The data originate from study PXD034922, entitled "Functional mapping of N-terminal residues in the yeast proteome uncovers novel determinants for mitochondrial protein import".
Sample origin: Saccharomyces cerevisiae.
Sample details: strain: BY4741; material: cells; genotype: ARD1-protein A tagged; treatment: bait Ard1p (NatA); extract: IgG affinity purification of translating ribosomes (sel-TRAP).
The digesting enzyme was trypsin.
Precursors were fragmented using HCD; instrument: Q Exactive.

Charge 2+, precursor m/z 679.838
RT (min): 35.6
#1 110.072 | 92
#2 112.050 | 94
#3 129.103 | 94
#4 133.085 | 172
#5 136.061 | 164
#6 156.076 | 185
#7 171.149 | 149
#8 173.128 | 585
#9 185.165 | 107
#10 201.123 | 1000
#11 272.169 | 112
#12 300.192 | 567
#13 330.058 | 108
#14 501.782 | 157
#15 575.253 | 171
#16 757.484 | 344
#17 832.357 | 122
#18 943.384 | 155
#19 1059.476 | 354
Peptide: SLVVQEQGSFQH
How sure: very likely
Mods: none
Formula: C59H91N17O20
Share of listed intensity explained: 68%
Backbone bonds with an ion: 5 of 11
Protein: Small ribosomal subunit protein uS13A (RPS18A, P0CX55)
Protein positions: 2-13
Taxon: Saccharomyces cerevisiae
Neutral mass: 1357.661 Da
Cleavage: one end was not made by the enzyme
Peaks accounted for:
- 110.072: Imm-H
- 156.076: y1
- 173.128: a2
- 201.123: b2
- 300.192: b3
- 575.253: y5
- 832.357: y7
- 943.384: y8-17
- 1059.476: y9